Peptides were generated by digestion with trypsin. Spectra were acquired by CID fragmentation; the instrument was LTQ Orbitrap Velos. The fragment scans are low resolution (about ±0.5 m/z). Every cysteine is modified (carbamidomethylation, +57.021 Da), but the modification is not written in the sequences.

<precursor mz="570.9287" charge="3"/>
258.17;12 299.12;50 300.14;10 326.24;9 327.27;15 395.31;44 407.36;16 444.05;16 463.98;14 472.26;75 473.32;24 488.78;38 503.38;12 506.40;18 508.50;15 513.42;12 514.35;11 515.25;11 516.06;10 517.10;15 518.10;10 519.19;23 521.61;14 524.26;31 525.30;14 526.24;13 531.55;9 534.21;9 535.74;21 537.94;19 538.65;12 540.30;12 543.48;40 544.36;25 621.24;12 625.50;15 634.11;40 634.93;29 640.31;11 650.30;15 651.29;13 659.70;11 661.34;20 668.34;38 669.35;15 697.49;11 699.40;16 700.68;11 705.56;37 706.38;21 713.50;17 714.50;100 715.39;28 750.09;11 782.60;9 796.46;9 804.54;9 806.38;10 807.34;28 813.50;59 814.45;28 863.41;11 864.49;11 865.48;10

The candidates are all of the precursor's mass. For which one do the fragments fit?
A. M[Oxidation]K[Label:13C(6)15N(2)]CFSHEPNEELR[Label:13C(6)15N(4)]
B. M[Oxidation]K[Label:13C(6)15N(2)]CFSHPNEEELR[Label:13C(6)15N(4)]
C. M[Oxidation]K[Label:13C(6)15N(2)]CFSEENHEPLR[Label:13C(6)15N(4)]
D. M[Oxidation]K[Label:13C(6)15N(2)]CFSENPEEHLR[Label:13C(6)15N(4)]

It is C, M[Oxidation]K[Label:13C(6)15N(2)]CFSEENHEPLR[Label:13C(6)15N(4)].

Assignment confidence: 0.99
Matched peaks: 395.31 is y3, 524.26 is y4, 525.30 is y4 isotope, 634.11 is y10++, 661.34 is y5, 714.50 is y11++, 782.60 is y12++, 807.34 is b6